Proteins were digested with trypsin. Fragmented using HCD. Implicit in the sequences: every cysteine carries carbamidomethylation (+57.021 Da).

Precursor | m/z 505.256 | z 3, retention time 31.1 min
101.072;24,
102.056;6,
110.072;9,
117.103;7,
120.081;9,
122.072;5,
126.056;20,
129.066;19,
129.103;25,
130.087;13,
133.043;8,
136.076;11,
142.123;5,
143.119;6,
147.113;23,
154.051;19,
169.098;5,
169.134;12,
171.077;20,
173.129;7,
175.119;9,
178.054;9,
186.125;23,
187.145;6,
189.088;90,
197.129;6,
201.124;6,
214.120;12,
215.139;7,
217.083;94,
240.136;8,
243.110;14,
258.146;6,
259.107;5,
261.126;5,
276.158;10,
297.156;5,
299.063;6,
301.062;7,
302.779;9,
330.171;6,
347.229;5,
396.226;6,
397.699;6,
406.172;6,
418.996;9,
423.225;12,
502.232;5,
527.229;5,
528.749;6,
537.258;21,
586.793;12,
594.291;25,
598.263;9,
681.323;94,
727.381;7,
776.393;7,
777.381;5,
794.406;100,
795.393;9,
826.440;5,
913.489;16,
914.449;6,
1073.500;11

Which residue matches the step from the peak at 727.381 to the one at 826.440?
Between the peaks lies a gap of 99.059, matching valine (V), for which the residue mass is 99.068.

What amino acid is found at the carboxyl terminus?
K, that is, lysine.

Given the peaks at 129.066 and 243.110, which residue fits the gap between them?
Gap of 114.044 observed, consistent with residue mass 114.043 for asparagine (N).

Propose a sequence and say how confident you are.
GANVVCSVNHESLK
Certainty: 0.99

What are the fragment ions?
y1+ at 147.113; y3+ at 347.229; y6+ at 727.381; y7+ at 826.440; y8+ at 913.489; y9+ at 1073.500; y9++ at 537.258; y10++ at 586.793; b2+ at 129.066; b3+ at 243.110; y1-H2O+ at 129.103; y1-NH3+ at 130.087; y9-NH3++ at 528.749; a2+ at 101.072; immonium E at 102.056; immonium H at 110.072; immonium C(cam) at 133.043

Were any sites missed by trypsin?
No missed cleavages.